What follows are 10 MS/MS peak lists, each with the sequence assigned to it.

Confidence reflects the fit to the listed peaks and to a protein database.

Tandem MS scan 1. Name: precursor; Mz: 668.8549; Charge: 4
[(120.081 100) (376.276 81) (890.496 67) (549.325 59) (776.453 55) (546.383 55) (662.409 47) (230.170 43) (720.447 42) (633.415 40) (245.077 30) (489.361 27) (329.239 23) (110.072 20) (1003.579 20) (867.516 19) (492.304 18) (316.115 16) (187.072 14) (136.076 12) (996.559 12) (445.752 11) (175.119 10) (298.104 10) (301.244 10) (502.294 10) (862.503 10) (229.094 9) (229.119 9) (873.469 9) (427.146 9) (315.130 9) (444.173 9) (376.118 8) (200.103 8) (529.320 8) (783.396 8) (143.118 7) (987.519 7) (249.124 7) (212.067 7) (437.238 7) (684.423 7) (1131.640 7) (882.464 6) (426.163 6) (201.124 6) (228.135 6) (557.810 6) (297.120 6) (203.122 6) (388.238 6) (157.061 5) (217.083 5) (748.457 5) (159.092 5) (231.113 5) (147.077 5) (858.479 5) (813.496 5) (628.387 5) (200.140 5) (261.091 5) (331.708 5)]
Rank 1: [+229.1629]-VYGLNNIQADEMVEFSSGLK[+229.1629]
How sure: confident
Not ruled out: none
Assignments:
376.276 → y1 +K[+229.1629]
489.361 → y2 +L
546.383 → y3 +G
633.415 → y4 +S
720.447 → y5 +S
867.516 → y6 +F
996.559 → y7 +E
329.239 → b1 +[+229.1629]-V
492.304 → b2 +Y
549.325 → b3 +G
662.409 → b4 +L
776.453 → b5 +N
890.496 → b6 +N
1003.579 → b7 +I
1131.640 → b8 +Q
873.469 → b6-NH3
301.244 → a1
748.457 → a5
862.503 → a6
187.072 → int. AD
200.103 → int. QA
200.140 → int. LN-CO
201.124 → int. VE-CO
217.083 → int. DE-CO
228.135 → int. LN
229.094 → int. NN
229.119 → int. VE
245.077 → int. DE
261.091 → int. EM
298.104 → int. ADE-H2O
315.130 → int. QAD
316.115 → int. ADE
376.118 → int. DEM
444.173 → int. QADE
120.081 → imm F
136.076 → imm Y
230.170 → intact tag

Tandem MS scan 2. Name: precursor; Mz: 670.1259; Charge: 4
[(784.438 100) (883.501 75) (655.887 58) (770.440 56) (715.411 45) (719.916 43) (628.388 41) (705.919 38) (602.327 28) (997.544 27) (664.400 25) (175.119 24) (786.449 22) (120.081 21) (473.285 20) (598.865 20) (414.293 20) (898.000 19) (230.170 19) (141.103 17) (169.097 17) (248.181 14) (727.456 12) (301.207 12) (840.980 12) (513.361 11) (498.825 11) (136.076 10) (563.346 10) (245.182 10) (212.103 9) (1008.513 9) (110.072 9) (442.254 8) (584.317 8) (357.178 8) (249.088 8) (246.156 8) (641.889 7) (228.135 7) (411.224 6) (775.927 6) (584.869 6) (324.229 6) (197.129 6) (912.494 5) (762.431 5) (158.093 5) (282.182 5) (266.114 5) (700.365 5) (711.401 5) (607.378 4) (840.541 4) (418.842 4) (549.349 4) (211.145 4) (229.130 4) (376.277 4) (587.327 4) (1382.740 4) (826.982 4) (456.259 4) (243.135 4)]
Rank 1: [+229.1629]-ALVDVLREANQEINPALENLAR
How sure: confident
Not ruled out: none
Assignments:
175.119 → y1 +R
246.156 → y2 +A
473.285 → y4 +NL
602.327 → y5 +E
715.411 → y6 +L
786.449 → y7 +A
883.501 → y8 +P
442.254 → y8^2+
997.544 → y9 +N
301.207 → b1 +[+229.1629]-A
414.293 → b2 +L
513.361 → b3 +V
628.388 → b4 +D
727.456 → b5 +V
840.541 → b6 +L
498.825 → b7^2+ +R
563.346 → b8^2+ +E
598.865 → b9^2+ +A
655.887 → b10^2+ +N
719.916 → b11^2+ +Q
784.438 → b12^2+ +E
840.980 → b13^2+ +I
898.000 → b14^2+ +N
158.093 → y1-NH3
229.130 → y2-NH3
456.259 → y4-NH3
584.317 → y5-H2O
711.401 → b11-NH3^2+
775.927 → b12-NH3^2+
141.103 → int. PA-CO
169.097 → int. PA
212.103 → int. NP
228.135 → int. IN
243.135 → int. EI
282.182 → int. PAL
357.178 → int. EIN
411.224 → int. PALE
230.170 → intact tag

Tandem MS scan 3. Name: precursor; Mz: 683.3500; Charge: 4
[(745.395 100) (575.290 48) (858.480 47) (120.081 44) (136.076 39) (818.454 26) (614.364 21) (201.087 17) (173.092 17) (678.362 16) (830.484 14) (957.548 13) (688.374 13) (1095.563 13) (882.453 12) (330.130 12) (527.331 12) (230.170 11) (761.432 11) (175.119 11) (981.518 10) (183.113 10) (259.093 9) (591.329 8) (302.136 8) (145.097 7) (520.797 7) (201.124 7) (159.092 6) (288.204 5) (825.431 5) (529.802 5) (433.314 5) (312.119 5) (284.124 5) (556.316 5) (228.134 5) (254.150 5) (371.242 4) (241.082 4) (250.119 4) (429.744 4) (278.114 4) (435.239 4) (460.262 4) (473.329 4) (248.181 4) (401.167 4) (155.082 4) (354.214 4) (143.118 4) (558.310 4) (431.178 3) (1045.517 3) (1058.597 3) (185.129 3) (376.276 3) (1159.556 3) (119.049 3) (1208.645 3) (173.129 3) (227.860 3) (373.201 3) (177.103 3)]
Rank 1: [+229.1629]-TEDIGIVTAEEALNYGFSGVM[+15.9949]LR
How sure: confident
Not ruled out: none
Assignments:
175.119 → y1 +R
288.204 → y2 +L
435.239 → y3 +M[+15.9949]
591.329 → y5 +GV
678.362 → y6 +S
825.431 → y7 +F
882.453 → y8 +G
1045.517 → y9 +Y
1159.556 → y10 +N
460.262 → b2 +[+229.1629]-TE
575.290 → b3 +D
688.374 → b4 +I
745.395 → b5 +G
858.480 → b6 +I
957.548 → b7 +V
1058.597 → b8 +T
371.242 → y3-CH4SO
527.331 → y5-CH4SO
614.364 → y6-CH4SO
761.432 → y7-CH4SO
818.454 → y8-CH4SO
981.518 → y9-CH4SO
1095.563 → y10-CH4SO
1208.645 → y11-CH4SO
830.484 → a6
145.097 → int. TA-CO
155.082 → int. TA-H2O
173.092 → int. TA
173.129 → int. VT-CO
183.113 → int. VT-H2O
185.129 → int. AL
201.087 → int. AE
201.124 → int. VT
228.134 → int. LN
241.082 → int. EE-H2O
250.119 → int. NY-CO
259.093 → int. EE
278.114 → int. NY
284.124 → int. TAE-H2O
302.136 → int. TAE
312.119 → int. AEE-H2O
330.130 → int. AEE
401.167 → int. AEEA
431.178 → int. TAEE
120.081 → imm F
136.076 → imm Y
230.170 → intact tag

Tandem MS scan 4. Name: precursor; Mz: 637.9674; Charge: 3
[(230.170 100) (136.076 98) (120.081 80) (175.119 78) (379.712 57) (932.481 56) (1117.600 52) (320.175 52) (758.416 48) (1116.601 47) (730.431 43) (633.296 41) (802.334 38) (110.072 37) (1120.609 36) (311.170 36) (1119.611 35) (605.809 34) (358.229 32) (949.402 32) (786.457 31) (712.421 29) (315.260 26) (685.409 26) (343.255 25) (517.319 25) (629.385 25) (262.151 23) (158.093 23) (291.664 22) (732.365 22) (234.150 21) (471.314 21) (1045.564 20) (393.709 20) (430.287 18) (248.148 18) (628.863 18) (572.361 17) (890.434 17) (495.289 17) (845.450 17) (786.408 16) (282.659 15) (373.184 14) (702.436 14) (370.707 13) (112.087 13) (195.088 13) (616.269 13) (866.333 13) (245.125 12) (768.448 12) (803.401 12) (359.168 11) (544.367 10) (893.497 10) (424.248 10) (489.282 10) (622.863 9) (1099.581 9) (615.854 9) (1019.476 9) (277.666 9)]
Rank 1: [+229.1629]-QHSGFLFGEQDM[+15.9949]DR
How sure: confident
Not ruled out: none
Assignments:
175.119 → y1 +R
866.333 → y7
358.229 → b1 +[+229.1629]-Q
495.289 → b2 +H
248.148 → b2^2+
291.664 → b3^2+ +S
320.175 → b4^2+ +G
786.408 → b5 +F
393.709 → b5^2+
158.093 → y1-NH3
373.184 → y3-CH4SO
616.269 → y5-CH4SO
802.334 → y7-CH4SO
949.402 → y8-CH4SO
282.659 → b3-H2O^2+
311.170 → b4-H2O^2+
758.416 → a5
110.072 → imm H
112.087 → imm R-NH3
120.081 → imm F
230.170 → intact tag

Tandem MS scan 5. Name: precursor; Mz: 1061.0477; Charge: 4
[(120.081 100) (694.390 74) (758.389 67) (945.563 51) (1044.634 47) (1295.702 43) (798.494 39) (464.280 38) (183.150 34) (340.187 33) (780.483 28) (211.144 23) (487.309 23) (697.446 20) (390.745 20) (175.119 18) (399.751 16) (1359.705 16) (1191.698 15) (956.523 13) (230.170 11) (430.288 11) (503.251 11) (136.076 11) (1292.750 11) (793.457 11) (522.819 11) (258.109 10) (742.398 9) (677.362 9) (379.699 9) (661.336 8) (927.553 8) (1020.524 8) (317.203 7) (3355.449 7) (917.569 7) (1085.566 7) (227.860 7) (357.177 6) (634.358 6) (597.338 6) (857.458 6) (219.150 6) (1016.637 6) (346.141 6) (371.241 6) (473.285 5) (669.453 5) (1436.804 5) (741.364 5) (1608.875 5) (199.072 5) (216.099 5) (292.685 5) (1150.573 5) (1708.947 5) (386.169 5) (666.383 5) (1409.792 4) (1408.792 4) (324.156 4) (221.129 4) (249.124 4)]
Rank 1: [+229.1629]-SIGPLTFVFTGSGNVSQGAQEVFSELPIEYVPPEM[+15.9949]LR
How sure: probable
Not ruled out: none
Assignments:
175.119 → y1 +R
661.336 → y5
758.389 → y6 +P
379.699 → y6^2+
857.458 → y7 +V
1020.524 → y8 +Y
1359.705 → y11 +PIE
317.203 → b1 +[+229.1629]-S
430.288 → b2 +I
487.309 → b3 +G
697.446 → b5 +PL
798.494 → b6 +T
945.563 → b7 +F
1044.634 → b8 +V
1191.698 → b9 +F
1292.750 → b10 +T
1436.804 → b12 +GS
371.241 → y3-CH4SO
597.338 → y5-CH4SO
694.390 → y6-CH4SO
741.364 → y6-NH3
793.457 → y7-CH4SO
956.523 → y8-CH4SO
1085.566 → y9-CH4SO
1295.702 → y11-CH4SO
1408.792 → y12-CH4SO
780.483 → b6-H2O
927.553 → b7-H2O
669.453 → a5
917.569 → a7
1016.637 → a8
183.150 → int. PL-CO
211.144 → int. PL
216.099 → int. SQ
221.129 → int. TF-CO
249.124 → int. TF
258.109 → int. QE
324.156 → int. PPE
340.187 → int. ELP
357.177 → int. QEV
386.169 → int. GAQE
503.251 → int. PIEY
120.081 → imm F
136.076 → imm Y
230.170 → intact tag
1409.792 → y12-CH4SO M+1

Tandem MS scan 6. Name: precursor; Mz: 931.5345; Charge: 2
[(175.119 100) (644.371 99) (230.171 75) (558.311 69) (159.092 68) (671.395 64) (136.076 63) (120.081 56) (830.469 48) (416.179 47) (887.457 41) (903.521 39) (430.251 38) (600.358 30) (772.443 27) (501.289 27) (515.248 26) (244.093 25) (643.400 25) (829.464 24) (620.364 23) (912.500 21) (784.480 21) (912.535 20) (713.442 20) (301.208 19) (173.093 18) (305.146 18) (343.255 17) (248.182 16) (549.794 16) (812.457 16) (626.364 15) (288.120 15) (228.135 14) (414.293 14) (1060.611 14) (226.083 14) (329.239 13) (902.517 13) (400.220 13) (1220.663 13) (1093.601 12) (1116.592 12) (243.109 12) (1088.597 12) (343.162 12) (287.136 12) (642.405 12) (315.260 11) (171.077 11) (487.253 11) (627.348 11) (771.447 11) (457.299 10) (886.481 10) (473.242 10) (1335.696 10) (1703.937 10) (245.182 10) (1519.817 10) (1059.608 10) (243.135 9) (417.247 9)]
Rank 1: [+229.1629]-LAIDELSALGFLNTR
How sure: probable
Not ruled out: none
Assignments:
175.119 → y1 +R
1220.663 → y11
1335.696 → y12 +D
1519.817 → y14 +AI
343.255 → b1 +[+229.1629]-L
414.293 → b2 +A
642.405 → b4 +ID
771.447 → b5 +E
315.260 → a1
120.081 → imm F
230.171 → intact tag

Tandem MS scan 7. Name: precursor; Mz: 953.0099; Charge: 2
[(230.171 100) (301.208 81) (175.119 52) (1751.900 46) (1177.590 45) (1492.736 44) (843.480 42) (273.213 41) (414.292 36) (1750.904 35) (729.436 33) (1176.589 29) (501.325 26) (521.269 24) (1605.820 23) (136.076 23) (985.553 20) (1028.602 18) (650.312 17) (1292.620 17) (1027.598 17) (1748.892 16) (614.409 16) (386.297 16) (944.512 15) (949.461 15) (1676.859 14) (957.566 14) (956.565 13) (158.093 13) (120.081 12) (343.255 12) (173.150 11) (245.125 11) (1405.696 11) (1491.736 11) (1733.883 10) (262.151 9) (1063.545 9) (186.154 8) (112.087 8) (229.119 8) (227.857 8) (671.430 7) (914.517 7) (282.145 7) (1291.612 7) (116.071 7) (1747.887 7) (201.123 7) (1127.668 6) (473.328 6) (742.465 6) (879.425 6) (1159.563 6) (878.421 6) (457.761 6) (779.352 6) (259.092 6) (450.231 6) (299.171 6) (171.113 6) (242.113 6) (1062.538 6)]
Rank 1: [+229.1629]-AISLDNIAVEEASTSR
How sure: confident
Not ruled out: none
Assignments:
175.119 → y1 +R
262.151 → y2 +S
450.231 → y4 +ST
521.269 → y5 +A
650.312 → y6 +E
779.352 → y7 +E
878.421 → y8 +V
949.461 → y9 +A
1062.538 → y10 +I
1176.589 → y11 +N
1291.612 → y12 +D
1491.736 → y14 +SL
301.208 → b1 +[+229.1629]-A
414.292 → b2 +I
501.325 → b3 +S
614.409 → b4 +L
729.436 → b5 +D
843.480 → b6 +N
956.565 → b7 +I
1027.598 → b8 +A
158.093 → y1-NH3
245.125 → y2-NH3
1159.563 → y11-NH3
273.213 → a1
386.297 → a2
473.328 → a3
171.113 → int. AV
201.123 → int. IS
229.119 → int. LD
259.092 → int. EE
299.171 → int. NIA
112.087 → imm R-NH3
230.171 → intact tag
879.425 → y8 M+1
957.566 → b7 M+1
1028.602 → b8 M+1

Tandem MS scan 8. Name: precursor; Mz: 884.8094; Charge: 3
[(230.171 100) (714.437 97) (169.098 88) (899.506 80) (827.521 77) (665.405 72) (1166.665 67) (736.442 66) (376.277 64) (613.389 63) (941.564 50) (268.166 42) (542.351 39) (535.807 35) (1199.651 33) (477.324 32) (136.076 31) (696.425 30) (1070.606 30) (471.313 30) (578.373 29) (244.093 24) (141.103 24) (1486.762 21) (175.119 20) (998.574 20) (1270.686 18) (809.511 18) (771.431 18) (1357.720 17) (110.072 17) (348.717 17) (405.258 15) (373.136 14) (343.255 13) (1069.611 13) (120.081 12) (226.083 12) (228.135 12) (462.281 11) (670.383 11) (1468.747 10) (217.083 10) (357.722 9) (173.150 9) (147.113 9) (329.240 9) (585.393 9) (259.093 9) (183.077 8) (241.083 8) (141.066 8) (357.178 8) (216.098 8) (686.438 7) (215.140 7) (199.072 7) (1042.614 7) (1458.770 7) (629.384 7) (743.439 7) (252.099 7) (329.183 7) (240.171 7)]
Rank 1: [+229.1629]-LQAATLNEEASEPAVYASTTK[+229.1629]
How sure: confident
Not ruled out: none
Assignments:
376.277 → y1 +K[+229.1629]
477.324 → y2 +T
578.373 → y3 +T
665.405 → y4 +S
736.442 → y5 +A
899.506 → y6 +Y
998.574 → y7 +V
1069.611 → y8 +A
1166.665 → y9 +P
343.255 → b1 +[+229.1629]-L
471.313 → b2 +Q
542.351 → b3 +A
613.389 → b4 +A
714.437 → b5 +T
827.521 → b6 +L
941.564 → b7 +N
1070.606 → b8 +E
1199.651 → b9 +E
1270.686 → b10 +A
1357.720 → b11 +S
1486.762 → b12 +E
696.425 → b5-H2O
809.511 → b6-H2O
1468.747 → b12-H2O
585.393 → a4
686.438 → a5
1042.614 → a8
1458.770 → a12
141.103 → int. PA-CO
169.098 → int. PA
199.072 → int. SE-H2O
215.140 → int. TL
216.098 → int. NE-CO
217.083 → int. SE
226.083 → int. NE-H2O
228.135 → int. LN
241.083 → int. EE-H2O
244.093 → int. NE
259.093 → int. EE
268.166 → int. PAV
329.183 → int. TLN
357.178 → int. LNE
373.136 → int. NEE
136.076 → imm Y
230.171 → intact tag

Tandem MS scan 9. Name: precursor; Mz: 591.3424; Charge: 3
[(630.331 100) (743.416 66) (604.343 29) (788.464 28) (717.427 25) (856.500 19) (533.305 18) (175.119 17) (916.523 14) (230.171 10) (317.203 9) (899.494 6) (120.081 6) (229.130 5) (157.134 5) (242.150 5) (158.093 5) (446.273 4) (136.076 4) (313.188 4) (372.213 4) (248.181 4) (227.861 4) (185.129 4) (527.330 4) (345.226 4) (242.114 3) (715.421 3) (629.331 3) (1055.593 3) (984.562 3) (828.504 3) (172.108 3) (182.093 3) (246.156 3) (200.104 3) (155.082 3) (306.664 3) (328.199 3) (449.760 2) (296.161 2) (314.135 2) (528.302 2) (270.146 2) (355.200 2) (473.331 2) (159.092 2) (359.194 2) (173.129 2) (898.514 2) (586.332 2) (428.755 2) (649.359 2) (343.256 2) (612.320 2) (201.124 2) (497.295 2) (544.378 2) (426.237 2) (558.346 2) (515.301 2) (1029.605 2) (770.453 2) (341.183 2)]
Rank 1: [+229.1629]-SPTDLLQALASTVAR
How sure: confident
Not ruled out: none
Assignments:
175.119 → y1 +R
246.156 → y2 +A
345.226 → y3 +V
446.273 → y4 +T
533.305 → y5 +S
604.343 → y6 +A
717.427 → y7 +L
788.464 → y8 +A
916.523 → y9 +Q
1029.605 → y10 +L
317.203 → b1 +[+229.1629]-S
515.301 → b3 +PT
630.331 → b4 +D
743.416 → b5 +L
856.500 → b6 +L
984.562 → b7 +Q
1055.593 → b8 +A
158.093 → y1-NH3
229.130 → y2-NH3
328.199 → y3-NH3
586.332 → y6-H2O
770.453 → y8-H2O
898.514 → y9-H2O
899.494 → y9-NH3
449.760 → y9-H2O^2+
497.295 → b3-H2O
612.320 → b4-H2O
715.421 → a5
828.504 → a6
157.134 → int. AL-CO
172.108 → int. QA-CO
173.129 → int. TV-CO
185.129 → int. AL
200.104 → int. QA
201.124 → int. TV
242.150 → int. LQ
313.188 → int. LQA
314.135 → int. PTD
359.194 → int. ASTV
230.171 → intact tag

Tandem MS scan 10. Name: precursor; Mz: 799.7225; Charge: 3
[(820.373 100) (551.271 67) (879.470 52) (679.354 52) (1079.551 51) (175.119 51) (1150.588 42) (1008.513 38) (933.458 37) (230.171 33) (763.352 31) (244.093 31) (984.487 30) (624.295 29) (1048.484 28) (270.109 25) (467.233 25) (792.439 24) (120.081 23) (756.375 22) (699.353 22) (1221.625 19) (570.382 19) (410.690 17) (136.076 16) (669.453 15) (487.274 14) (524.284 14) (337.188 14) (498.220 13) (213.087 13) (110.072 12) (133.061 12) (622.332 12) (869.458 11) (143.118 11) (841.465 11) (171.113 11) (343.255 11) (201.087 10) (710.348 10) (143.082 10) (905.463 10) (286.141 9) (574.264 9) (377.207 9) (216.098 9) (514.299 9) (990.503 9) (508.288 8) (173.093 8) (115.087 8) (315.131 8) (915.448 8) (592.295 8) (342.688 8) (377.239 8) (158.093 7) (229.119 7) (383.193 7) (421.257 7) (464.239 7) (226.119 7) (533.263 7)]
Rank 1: [+229.1629]-M[+15.9949]SSPDGLDQAAAESLGNSFVR
How sure: confident
Not ruled out: none
Assignments:
175.119 → y1 +R
421.257 → y3 +FV
508.288 → y4 +S
622.332 → y5 +N
679.354 → y6 +G
792.439 → y7 +L
879.470 → y8 +S
1008.513 → y9 +E
1079.551 → y10 +A
1150.588 → y11 +A
1221.625 → y12 +A
377.207 → b1 +[+229.1629]-M[+15.9949]
464.239 → b2 +S
551.271 → b3 +S
763.352 → b5 +PD
820.373 → b6 +G
933.458 → b7 +L
1048.484 → b8 +D
158.093 → y1-NH3
990.503 → y9-H2O
487.274 → b3-CH4SO
533.263 → b3-H2O
699.353 → b5-CH4SO
756.375 → b6-CH4SO
869.458 → b7-CH4SO
915.448 → b7-H2O
984.487 → b8-CH4SO
905.463 → a7
115.087 → int. AA-CO
143.082 → int. AA
143.118 → int. GL-CO
171.113 → int. GL
173.093 → int. AE-CO
201.087 → int. AE
213.087 → int. PD
216.098 → int. DQ-CO
229.119 → int. LD
244.093 → int. DQ
270.109 → int. PDG
286.141 → int. DGL
315.131 → int. DQA
383.193 → int. PDGL
498.220 → int. PDGLD
120.081 → imm F
230.171 → intact tag

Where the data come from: The sample was prepared from Drosophila melanogaster. Sample details: extract: iPOND streptavidin pull-down of EdU-labelled nascent chromatin; multiplexed conditions: EdU pulse and thymidine chase replicates. The proteins were cleaved with trypsin. Dissociation method: HCD.